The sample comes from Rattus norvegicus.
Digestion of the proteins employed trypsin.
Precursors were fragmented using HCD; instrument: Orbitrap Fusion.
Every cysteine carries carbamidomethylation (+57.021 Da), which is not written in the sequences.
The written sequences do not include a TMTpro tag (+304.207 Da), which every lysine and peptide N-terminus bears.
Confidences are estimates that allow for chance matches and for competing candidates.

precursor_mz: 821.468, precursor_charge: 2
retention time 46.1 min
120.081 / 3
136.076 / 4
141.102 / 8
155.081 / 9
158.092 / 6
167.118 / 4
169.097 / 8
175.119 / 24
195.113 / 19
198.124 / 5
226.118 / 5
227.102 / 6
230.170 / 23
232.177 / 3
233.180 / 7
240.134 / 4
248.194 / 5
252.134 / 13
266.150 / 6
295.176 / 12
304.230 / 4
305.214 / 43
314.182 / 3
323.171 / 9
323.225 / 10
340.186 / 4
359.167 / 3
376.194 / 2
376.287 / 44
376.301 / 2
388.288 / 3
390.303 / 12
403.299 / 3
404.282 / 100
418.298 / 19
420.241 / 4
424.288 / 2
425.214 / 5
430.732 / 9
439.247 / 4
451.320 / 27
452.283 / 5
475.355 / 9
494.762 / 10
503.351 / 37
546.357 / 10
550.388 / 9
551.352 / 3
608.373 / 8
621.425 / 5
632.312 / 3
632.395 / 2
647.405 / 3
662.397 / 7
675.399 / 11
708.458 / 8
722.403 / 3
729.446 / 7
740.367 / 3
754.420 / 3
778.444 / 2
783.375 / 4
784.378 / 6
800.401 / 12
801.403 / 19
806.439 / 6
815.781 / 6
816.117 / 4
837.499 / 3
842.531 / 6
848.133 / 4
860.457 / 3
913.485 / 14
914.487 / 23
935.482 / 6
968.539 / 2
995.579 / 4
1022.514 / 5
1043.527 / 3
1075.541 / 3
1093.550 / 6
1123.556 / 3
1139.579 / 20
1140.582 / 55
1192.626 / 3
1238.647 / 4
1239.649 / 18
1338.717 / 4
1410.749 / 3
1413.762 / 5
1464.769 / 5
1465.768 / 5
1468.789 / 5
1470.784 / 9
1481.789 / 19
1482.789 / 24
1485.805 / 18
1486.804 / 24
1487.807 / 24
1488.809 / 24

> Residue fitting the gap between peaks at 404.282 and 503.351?
The match is valine (V): gap 99.069, residue mass 99.068.

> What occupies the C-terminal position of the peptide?
Arginine, i.e. R.

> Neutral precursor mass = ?
Evaluating 2 × (m/z − 1.00728) gives 1640.921 Da.

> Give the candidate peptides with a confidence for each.
VVPELPAAGQSGGR, high

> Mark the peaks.
404.28: b1, 376.29: a1, 305.21: intact tag, 503.35: b2, 175.12: y1, 1139.58: y12, 913.49: y10, 800.40: y9, 475.36: a2, 729.45: b4, 158.09: y1-17, 842.53: b5, 425.21: internal PAAGQ, 1238.65: y13, 340.19: internal PEL, 783.38: y9-17, 240.13: internal PAA, 632.31: y7, 359.17: y4-17, 376.19: y4